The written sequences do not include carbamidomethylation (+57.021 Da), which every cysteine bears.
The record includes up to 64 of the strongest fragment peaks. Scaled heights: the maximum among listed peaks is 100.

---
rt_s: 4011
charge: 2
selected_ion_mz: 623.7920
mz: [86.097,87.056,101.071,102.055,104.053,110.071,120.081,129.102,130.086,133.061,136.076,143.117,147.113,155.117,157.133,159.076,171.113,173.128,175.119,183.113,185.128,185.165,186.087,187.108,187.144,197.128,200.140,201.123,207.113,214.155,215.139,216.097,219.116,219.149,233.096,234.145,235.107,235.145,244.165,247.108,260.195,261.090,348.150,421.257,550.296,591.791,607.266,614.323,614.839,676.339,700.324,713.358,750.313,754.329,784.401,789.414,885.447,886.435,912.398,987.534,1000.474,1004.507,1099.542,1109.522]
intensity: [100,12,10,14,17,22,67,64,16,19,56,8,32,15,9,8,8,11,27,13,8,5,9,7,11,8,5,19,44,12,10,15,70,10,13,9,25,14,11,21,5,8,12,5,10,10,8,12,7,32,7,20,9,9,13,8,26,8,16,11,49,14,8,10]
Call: M(ox)VDTAYEFVR
Reliability: 0.99
Modifications: oxidation on M1 | Calculated monoisotopic mass: 1245.5700 Da | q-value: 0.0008 | Precursor neutral mass: 1245.569 Da
Peak assignments: immonium E 102.055; immonium M 104.053; immonium F 120.081; immonium Y 136.076; y1 175.119; b2-CH4SO 183.113; a2 219.116; b2 247.108; y3 421.257; y4 550.296; p-CH4SO++ 591.791; y5 713.358; y6 784.401; y7 885.447; y8 1000.474; y9 1099.542

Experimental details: Digestion: trypsin.